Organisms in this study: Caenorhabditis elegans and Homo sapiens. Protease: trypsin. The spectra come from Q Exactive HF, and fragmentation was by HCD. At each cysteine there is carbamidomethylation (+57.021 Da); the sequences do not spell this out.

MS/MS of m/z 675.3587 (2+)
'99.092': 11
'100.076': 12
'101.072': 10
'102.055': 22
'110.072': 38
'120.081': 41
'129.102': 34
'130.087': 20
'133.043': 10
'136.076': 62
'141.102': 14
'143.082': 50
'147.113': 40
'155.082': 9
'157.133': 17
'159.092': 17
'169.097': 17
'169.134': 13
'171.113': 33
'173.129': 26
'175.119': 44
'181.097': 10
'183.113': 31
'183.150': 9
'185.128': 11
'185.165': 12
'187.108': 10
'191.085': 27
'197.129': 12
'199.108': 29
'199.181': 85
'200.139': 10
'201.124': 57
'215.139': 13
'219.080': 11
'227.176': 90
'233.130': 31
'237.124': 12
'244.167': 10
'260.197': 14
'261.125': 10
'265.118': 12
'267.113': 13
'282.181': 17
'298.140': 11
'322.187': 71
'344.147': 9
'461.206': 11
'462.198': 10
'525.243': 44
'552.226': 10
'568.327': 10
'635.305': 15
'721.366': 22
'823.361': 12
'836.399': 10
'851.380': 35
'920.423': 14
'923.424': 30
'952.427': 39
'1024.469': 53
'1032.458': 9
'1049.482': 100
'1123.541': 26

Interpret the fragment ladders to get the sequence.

The 2+ precursor at m/z 675.3587 corresponds to a neutral mass of 1348.703 Da.

y ladder as read from the C-terminus, with water plus a proton (19.018) as the base:
y1 175.119: +156.101 = R
y2 322.187: +147.068 = F
y 721.366: +399.179 = a gap, not read here
y 836.399: +115.033 = D
y 923.424: +87.025 = S
y 1024.469: +101.045 = T
y 1123.541: +99.072 = V
Gap between the last y ion and the whole peptide (MH+): 226.17 = maybe L/I + L/I

So far the sequence reads <gap 226.17>VTSD<gap 399.179>FR, with masses in place of the unread parts.

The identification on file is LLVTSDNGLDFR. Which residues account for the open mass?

- LL: calculated 226.168, observed 226.17
- NGLD: calculated 399.175, observed 399.179
Its calculated mass is 1348.699 Da, and the precursor gives 1348.703.

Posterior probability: 0.99
Peak assignments: 175.119 y1 +R, 322.187 y2 +F, 721.366 y6, 836.399 y7 +D, 923.424 y8 +S, 1024.469 y9 +T, 1123.541 y10 +V, 227.176 b2 +LL, 199.181 a2, 120.081 immonium F